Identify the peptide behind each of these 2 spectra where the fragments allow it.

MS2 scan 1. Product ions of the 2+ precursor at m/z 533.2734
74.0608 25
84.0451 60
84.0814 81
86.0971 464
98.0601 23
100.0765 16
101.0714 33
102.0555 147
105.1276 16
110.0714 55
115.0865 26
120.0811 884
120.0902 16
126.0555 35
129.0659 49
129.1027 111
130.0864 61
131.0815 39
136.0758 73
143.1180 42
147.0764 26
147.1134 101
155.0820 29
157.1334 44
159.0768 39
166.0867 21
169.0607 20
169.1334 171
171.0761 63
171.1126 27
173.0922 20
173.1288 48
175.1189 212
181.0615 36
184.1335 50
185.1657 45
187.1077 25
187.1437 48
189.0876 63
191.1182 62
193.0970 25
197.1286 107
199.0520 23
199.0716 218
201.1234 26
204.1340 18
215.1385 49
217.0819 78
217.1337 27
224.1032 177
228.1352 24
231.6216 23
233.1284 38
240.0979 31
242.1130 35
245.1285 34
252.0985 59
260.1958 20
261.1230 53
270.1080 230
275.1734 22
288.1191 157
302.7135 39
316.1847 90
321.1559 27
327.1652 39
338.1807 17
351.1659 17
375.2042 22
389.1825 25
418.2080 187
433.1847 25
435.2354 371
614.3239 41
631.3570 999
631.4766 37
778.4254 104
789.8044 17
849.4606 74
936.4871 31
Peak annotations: 84.0451 immonium E-18; 102.0555 a1; 120.0811 immonium F; 131.0815 internal-SA-28; 136.0758 immonium Y; 159.0768 internal-SA; 169.1334 internal-PV-28; 175.1189 y1; 189.0876 a2; 197.1286 internal-PV; 199.0716 b2-18; 217.0819 b2; 217.1337 internal-FP-28; 233.1284 internal-PY-28; 245.1285 internal-FP; 261.1230 internal-PY; 270.1080 b3-18; 288.1191 b3; 316.1847 y5^2+; 321.1559 y2-17; 338.1807 y2; 418.2080 y3-17; 435.2354 y3; 614.3239 y5-17; 631.3570 y5; 778.4254 y6; 849.4606 y7; 936.4871 y8
Rank 1: ESAFPVPYR
Certainty: 99%
Alternatives: none close

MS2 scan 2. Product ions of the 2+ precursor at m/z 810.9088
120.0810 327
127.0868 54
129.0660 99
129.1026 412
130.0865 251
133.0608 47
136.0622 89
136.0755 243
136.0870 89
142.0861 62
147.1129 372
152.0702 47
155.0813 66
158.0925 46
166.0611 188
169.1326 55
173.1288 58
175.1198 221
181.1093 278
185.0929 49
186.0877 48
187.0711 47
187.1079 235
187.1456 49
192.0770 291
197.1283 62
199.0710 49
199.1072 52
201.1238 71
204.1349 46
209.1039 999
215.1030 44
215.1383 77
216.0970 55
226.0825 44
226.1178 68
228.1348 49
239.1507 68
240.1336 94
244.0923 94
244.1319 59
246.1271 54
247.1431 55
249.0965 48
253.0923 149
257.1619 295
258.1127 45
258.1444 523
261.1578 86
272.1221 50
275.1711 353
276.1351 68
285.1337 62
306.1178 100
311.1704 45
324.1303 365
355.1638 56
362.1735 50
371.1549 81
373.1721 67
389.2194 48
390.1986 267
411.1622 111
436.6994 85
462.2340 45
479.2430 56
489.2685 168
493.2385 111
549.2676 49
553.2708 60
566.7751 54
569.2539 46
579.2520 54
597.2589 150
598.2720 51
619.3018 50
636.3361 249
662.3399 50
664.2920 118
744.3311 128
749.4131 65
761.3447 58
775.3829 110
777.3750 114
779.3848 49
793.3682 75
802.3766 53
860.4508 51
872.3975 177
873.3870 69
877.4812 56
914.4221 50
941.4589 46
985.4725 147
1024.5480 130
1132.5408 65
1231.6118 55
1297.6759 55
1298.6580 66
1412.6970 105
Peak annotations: 120.0810 immonium F; 129.1026 y1-18; 130.0865 y1-17; 147.1129 y1; 181.1093 a2; 187.1079 internal-VD-28; 209.1039 b2; 215.1030 internal-VD; 216.0970 internal-DQ-28; 244.0923 internal-DQ; 247.1431 internal-FV; 253.0923 internal-HD; 257.1619 y2-18; 258.1444 y2-17; 261.1578 internal-IF; 275.1711 y2; 276.1351 internal-FQ; 306.1178 b3-18; 324.1303 b3; 362.1735 internal-FVD; 373.1721 y3-17; 389.2194 internal-FQI; 390.1986 y3; 411.1622 b4; 436.6994 b7^2+; 462.2340 internal-K(+58.01)FQ; 489.2685 y4; 493.2385 b8^2+; 549.2676 internal-SK(+58.01)FQ; 566.7751 b9^2+; 579.2520 b5-18; 597.2589 b5; 619.3018 y5-17; 636.3361 y5; 744.3311 b6; 749.4131 y6; 775.3829 y12^2+; 860.4508 y7-17; 872.3975 b7; 877.4812 y7; 985.4725 b8; 1024.5480 y8; 1132.5408 b9; 1231.6118 b10; 1297.6759 y10; 1412.6970 y11
Rank 1: AHDSK(+58.01)FQIFVDQK
Certainty: 75%
Alternatives: none close

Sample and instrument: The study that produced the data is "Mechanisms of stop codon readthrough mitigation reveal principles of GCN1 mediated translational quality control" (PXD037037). The study's record names Caenorhabditis elegans and Homo sapiens. Digestion was done with trypsin. Instrument: Q Exactive HF, HCD.